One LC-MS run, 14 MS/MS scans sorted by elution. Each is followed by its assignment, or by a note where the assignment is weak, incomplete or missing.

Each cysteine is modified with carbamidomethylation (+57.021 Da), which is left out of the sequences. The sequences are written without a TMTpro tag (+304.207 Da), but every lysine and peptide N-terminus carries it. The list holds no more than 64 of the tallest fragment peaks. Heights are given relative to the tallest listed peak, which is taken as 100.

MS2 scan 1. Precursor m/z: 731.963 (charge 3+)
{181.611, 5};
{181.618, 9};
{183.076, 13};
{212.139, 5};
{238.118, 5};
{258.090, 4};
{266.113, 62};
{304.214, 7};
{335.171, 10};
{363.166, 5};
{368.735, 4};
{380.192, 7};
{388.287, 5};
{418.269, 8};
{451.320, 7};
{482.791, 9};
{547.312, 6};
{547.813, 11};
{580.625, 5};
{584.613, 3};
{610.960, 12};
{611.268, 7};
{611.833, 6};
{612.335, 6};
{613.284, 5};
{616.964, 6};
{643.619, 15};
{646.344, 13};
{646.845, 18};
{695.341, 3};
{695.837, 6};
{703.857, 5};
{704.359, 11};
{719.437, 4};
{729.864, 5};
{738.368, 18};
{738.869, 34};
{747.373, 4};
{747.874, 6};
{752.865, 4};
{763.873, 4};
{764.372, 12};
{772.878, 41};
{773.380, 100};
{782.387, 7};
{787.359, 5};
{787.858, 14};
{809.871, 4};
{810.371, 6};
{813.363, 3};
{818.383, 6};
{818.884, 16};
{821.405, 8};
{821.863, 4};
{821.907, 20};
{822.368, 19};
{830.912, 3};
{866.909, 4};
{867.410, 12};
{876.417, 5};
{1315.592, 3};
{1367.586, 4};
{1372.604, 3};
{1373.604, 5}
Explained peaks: -
Ranked matches: unidentified

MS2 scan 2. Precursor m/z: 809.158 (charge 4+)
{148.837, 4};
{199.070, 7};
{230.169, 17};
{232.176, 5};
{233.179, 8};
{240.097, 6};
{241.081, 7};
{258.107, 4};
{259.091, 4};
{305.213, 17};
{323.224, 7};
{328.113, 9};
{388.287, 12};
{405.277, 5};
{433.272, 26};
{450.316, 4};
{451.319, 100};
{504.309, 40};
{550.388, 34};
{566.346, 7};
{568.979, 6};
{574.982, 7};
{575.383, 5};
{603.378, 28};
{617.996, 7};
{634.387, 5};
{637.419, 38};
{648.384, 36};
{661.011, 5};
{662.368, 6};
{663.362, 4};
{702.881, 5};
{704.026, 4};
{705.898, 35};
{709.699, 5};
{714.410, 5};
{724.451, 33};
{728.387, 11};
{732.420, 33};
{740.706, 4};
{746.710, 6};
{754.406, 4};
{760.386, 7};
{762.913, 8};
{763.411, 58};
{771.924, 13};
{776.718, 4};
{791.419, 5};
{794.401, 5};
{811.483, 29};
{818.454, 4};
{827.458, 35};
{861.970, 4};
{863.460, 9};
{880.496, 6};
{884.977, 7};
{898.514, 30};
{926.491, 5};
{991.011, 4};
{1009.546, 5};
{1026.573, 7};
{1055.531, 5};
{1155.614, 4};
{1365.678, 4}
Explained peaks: -
Ranked matches: none found

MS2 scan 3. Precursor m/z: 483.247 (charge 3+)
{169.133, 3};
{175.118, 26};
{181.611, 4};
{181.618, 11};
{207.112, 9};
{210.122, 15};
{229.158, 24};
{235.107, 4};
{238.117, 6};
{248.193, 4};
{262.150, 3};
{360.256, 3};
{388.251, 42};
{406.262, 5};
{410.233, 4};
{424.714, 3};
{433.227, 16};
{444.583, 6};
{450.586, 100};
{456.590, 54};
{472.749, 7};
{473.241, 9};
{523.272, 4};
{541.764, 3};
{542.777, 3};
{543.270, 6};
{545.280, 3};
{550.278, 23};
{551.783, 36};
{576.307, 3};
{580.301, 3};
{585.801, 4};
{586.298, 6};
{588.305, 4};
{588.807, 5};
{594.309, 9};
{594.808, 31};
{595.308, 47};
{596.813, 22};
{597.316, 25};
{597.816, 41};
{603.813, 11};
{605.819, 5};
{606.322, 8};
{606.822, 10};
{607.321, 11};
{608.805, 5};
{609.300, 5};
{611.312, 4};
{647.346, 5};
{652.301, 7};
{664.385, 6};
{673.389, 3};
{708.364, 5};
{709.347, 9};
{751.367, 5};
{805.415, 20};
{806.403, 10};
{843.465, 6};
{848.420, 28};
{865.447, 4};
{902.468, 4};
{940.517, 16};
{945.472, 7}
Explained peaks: -
Ranked matches: no confident match

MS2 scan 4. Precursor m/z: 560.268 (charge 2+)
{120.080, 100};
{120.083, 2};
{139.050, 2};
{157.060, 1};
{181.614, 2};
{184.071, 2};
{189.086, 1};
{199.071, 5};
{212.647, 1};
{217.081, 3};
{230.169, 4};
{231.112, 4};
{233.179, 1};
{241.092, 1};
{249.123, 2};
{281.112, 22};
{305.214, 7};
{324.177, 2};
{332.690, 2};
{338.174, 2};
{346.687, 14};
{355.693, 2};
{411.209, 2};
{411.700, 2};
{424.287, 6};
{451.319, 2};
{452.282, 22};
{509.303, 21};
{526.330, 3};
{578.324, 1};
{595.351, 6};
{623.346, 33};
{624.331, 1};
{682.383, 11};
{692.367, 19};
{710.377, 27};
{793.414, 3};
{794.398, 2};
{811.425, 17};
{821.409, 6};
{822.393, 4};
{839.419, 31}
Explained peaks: -
Ranked matches: not identified

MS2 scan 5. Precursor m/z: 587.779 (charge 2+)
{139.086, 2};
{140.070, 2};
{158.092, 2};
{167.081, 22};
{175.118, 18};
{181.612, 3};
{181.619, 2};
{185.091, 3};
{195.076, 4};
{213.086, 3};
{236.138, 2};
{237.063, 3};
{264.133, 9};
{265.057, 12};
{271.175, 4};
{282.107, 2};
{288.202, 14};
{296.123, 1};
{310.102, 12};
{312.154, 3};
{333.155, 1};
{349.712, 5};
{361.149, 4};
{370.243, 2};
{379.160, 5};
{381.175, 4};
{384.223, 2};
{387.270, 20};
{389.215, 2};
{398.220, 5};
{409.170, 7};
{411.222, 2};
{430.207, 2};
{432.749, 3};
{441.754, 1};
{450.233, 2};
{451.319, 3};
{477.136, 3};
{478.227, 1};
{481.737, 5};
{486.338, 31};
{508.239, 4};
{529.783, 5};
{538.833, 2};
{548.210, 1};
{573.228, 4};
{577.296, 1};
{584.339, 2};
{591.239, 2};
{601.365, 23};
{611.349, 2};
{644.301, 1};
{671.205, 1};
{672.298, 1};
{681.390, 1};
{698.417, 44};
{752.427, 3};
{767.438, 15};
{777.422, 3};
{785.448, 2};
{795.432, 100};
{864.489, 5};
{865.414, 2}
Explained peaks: -
Ranked matches: no reliable match

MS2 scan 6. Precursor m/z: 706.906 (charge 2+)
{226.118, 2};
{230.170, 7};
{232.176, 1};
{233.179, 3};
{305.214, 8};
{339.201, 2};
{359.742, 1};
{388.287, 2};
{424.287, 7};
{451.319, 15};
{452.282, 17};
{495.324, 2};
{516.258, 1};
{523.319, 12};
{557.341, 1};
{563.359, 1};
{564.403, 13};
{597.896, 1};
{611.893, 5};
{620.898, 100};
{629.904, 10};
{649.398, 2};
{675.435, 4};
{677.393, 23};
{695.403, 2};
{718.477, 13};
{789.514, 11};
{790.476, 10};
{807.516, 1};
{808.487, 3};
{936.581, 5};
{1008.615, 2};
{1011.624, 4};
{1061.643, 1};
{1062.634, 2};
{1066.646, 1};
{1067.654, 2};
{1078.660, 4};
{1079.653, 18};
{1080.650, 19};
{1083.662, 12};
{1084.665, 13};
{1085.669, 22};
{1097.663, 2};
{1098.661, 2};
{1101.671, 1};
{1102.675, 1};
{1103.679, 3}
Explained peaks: -
Ranked matches: unidentified

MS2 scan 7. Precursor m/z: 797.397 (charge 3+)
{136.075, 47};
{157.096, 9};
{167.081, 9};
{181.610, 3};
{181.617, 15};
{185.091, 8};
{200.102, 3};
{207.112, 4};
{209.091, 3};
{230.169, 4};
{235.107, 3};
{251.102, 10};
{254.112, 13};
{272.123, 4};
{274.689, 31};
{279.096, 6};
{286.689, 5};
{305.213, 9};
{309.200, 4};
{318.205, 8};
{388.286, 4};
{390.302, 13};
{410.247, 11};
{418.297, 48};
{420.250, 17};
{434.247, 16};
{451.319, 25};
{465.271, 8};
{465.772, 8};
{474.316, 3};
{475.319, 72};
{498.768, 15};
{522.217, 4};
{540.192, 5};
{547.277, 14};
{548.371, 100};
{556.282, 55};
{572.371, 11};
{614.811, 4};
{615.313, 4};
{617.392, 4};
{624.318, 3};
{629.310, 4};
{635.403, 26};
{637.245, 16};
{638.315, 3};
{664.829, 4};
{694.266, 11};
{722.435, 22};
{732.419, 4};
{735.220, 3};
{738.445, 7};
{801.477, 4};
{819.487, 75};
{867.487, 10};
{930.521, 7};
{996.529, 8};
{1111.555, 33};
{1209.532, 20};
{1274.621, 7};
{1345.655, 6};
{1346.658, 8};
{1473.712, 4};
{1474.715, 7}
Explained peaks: -
Ranked matches: unknown

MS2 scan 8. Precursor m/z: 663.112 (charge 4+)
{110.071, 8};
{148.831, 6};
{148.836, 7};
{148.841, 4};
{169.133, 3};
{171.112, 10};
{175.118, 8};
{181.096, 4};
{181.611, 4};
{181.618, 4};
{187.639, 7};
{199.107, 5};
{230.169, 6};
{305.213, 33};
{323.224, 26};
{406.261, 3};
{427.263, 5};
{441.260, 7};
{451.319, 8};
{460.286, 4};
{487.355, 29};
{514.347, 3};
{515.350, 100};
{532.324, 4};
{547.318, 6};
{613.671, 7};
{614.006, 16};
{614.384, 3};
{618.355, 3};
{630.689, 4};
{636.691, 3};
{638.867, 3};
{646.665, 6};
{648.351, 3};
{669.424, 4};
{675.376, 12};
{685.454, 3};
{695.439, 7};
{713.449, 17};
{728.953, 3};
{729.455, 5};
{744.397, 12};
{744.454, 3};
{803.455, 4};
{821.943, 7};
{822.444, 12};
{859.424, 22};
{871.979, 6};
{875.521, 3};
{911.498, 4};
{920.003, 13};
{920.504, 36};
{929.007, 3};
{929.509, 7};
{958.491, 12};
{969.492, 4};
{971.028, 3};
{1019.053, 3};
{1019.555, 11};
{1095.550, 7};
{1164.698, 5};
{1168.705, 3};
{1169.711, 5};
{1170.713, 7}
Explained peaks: -
Ranked matches: unidentified

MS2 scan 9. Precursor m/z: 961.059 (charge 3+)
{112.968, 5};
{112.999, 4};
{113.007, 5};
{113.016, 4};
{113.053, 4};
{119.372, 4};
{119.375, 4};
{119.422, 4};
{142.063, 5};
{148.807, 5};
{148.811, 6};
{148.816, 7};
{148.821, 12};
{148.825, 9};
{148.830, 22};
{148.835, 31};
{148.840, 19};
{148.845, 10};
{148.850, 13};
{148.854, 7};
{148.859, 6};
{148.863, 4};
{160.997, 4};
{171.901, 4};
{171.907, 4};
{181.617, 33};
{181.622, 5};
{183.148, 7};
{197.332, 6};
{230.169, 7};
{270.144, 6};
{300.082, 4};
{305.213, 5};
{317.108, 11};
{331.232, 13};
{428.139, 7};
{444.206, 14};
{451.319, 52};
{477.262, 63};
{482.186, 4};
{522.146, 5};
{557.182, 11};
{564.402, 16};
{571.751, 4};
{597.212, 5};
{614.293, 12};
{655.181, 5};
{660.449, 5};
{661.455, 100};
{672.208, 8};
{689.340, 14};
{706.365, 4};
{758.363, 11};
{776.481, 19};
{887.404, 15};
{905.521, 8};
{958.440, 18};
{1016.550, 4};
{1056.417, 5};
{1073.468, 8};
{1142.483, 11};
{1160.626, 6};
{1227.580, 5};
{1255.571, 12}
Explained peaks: -
Ranked matches: no reliable match

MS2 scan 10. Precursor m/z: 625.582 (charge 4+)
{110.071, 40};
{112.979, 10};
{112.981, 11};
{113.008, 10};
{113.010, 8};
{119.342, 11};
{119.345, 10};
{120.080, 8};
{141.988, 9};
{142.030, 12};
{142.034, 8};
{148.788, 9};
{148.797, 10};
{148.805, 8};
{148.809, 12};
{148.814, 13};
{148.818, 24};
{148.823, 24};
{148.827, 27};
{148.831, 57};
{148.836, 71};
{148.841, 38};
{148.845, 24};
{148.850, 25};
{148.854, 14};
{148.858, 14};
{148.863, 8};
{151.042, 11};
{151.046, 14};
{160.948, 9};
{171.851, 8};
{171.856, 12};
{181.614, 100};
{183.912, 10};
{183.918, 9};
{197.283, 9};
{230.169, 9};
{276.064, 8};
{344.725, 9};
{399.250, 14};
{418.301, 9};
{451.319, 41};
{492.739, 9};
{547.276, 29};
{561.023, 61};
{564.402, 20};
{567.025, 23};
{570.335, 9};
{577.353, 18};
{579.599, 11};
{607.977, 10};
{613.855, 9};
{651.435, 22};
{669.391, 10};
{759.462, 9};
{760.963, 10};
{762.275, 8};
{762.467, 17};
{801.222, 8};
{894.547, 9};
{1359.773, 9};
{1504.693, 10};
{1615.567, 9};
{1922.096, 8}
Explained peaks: -
Ranked matches: no confident match

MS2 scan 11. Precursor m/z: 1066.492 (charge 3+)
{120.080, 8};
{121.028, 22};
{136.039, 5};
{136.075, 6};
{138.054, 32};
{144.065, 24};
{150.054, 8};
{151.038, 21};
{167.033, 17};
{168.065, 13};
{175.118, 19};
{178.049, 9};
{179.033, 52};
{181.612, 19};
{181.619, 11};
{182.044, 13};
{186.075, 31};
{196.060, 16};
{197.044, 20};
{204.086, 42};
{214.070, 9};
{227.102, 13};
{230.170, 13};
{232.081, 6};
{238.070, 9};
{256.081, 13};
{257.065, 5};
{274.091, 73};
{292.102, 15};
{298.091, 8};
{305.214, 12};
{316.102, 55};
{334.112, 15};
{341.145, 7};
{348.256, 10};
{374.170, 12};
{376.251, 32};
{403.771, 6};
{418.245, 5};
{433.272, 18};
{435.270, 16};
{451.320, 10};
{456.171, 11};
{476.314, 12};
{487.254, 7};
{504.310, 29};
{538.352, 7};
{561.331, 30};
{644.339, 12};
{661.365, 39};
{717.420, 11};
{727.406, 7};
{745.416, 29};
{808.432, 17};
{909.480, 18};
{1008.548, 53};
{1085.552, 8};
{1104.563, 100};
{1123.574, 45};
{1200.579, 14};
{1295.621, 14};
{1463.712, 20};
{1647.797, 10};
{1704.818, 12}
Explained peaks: -
Ranked matches: none found

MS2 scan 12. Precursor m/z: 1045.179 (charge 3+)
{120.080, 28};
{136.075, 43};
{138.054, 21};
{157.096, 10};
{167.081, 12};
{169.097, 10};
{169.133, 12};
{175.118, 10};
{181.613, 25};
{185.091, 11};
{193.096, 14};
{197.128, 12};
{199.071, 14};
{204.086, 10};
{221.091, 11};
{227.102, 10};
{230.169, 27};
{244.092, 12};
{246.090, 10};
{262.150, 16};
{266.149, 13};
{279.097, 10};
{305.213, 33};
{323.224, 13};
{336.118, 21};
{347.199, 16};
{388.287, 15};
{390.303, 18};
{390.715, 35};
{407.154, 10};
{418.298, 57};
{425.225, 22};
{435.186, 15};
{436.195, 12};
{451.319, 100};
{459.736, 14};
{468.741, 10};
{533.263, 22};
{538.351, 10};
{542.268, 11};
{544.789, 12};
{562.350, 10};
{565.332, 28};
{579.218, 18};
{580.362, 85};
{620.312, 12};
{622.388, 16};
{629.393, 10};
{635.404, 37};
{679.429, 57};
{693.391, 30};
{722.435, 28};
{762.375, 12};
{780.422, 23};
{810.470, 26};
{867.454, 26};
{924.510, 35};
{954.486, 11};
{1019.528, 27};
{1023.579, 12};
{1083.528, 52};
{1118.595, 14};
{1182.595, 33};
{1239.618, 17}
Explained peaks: -
Ranked matches: no peptide assigned
A peptide near this m/z would explain some peaks: IM[Oxidation]QSSSEVGYDAMAGDFVNMVEK (3+, m/z 1044.85): y1 451.319, b2 565.332, y2 580.362, y3 679.429, b3 693.391, b4 780.422, y4 810.470, b5 867.454, y5 924.510, b6 954.486, y6 1023.579, b7 1083.528, b8 1182.595, b9 1239.618

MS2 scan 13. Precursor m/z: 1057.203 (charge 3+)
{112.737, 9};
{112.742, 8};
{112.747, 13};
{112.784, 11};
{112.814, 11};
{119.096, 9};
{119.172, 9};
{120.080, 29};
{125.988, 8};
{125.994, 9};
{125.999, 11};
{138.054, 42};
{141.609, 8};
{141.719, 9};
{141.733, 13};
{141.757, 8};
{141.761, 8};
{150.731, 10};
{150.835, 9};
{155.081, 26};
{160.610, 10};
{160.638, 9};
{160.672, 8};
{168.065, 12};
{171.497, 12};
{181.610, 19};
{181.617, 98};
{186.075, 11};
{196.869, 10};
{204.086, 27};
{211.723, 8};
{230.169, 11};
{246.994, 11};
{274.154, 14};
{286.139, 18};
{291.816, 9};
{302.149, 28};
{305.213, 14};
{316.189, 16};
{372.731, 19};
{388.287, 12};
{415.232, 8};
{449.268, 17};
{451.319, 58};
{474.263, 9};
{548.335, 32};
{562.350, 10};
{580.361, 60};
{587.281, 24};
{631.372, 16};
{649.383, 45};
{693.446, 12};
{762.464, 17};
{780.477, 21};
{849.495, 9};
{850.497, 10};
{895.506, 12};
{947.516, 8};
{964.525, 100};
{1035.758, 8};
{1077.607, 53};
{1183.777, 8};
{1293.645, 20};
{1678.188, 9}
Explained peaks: -
Ranked matches: no peptide assigned

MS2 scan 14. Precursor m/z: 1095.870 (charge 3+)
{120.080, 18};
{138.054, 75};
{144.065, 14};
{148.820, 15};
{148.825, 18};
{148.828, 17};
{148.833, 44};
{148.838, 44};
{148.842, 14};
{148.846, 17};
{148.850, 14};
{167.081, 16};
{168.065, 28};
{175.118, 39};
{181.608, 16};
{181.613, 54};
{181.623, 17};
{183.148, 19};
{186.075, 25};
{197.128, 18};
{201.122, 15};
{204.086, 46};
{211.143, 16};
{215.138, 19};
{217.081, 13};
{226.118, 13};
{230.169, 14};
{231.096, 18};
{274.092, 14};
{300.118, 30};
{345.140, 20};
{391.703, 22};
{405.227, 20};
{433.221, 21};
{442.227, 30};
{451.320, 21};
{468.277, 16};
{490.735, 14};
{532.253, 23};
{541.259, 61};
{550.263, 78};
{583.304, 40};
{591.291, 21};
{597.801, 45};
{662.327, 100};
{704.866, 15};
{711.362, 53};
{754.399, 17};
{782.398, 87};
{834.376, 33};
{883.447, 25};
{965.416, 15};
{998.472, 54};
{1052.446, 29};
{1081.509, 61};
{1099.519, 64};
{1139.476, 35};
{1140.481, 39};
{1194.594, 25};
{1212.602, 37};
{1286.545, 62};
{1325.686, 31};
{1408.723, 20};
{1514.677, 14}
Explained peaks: -
Ranked matches: none found

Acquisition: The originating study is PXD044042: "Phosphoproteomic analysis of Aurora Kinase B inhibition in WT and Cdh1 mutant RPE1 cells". The sample derives from Homo sapiens. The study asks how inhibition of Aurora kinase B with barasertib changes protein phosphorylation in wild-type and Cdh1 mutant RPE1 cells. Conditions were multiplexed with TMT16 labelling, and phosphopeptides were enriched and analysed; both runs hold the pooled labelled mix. Peptides were generated by digestion with trypsin. Acquisition: HCD on Orbitrap Eclipse.